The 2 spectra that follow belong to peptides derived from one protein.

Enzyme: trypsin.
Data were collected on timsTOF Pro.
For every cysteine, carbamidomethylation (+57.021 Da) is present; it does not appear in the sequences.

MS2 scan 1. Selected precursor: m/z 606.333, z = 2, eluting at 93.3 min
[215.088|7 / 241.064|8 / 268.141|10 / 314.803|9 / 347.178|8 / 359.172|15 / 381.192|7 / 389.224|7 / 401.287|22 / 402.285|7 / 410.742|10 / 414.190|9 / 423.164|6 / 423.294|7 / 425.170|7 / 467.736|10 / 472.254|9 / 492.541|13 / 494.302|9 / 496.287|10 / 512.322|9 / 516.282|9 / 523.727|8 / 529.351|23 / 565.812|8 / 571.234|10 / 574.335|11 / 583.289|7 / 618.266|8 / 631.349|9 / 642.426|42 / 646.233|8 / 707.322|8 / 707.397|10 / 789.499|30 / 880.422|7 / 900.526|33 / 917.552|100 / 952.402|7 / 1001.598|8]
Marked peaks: 401.287 = y3 | 529.351 = y4 | 642.426 = y5 | 789.499 = y6 | 917.552 = y7 | 423.164 = b3 | 512.322 = y4-NH3 | 900.526 = y7-NH3 | 359.172 = b3-CH4SO | 574.335 = parent-CH4SO²⁺
Call: FM(ox)QFIQLLR, 99%

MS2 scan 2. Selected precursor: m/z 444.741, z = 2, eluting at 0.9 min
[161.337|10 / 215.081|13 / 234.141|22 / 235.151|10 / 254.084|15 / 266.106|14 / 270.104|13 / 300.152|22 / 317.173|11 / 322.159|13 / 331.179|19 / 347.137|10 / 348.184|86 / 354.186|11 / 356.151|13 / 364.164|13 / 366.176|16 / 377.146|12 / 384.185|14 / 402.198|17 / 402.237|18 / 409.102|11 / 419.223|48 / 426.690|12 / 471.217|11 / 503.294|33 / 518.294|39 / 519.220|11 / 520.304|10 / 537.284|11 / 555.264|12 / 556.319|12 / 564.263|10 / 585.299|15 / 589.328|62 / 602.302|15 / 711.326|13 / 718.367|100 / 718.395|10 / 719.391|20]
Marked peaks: 234.141 = y2 | 348.184 = y3 | 419.223 = y4 | 518.294 = y5 | 589.328 = y6 | 718.367 = y7 | 300.152 = b3 | 402.198 = y4-NH3
Call: AVEAVANSK, 99%

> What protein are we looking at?
Vitellogenin (LOC100136426, A0A1S3P927, Salmo salar).